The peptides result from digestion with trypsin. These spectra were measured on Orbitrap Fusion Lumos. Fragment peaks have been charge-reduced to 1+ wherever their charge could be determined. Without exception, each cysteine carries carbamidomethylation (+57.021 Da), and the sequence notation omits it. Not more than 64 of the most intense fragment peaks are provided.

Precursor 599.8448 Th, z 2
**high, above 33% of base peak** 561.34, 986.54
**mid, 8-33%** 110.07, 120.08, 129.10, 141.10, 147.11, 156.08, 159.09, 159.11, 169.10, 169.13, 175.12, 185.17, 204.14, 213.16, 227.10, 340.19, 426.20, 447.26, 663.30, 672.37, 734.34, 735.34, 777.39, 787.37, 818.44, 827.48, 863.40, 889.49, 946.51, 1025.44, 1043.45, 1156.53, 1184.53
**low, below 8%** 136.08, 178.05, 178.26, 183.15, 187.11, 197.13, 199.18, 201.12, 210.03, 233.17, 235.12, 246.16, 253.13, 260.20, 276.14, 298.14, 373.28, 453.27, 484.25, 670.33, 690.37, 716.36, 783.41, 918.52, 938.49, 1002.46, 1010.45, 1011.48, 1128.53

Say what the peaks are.
y1+ 147.11; y2+ 204.14; y5+ 561.34; y7+ 818.44; y8+ 889.49; y9+ 986.54; b2+ 213.16; y1-H2O+ 129.10; y2-NH3+ 187.11; y4-NH3+ 447.26; y6-NH3+ 672.37; a2+ 185.17; PAE internal 298.14; PAEQ internal 426.20; PAEQPF internal 670.33; imm(F) 120.08

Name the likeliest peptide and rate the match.
VLPAEQPFLGK - very strong

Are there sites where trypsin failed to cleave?
No missed cleavages.